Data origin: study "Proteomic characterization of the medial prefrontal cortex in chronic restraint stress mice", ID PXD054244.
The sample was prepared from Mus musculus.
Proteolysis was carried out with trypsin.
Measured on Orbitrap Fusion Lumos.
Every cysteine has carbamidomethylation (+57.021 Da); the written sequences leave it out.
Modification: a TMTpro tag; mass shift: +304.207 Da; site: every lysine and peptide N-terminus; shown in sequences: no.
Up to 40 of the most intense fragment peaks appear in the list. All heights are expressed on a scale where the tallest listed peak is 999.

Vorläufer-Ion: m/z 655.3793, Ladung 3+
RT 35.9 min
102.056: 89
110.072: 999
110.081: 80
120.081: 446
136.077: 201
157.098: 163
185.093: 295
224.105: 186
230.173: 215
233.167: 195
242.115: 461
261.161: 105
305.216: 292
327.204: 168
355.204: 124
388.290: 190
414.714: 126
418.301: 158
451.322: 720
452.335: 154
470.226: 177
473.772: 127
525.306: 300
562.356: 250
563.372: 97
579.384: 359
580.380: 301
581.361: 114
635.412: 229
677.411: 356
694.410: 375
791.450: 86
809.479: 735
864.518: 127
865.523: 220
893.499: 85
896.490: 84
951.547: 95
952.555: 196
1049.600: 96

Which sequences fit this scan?
IYLDHLNNPEK
Estimated confidence: very strong

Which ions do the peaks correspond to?
102.056: E immonium, 110.072: H immonium, 136.077: Y immonium, 305.216: tag ion, 418.301: b1, 451.322: y1, 473.772: b5++, 562.356: y2-H2O, 581.361: b2, 677.411: y3, 791.450: y4, 809.479: b4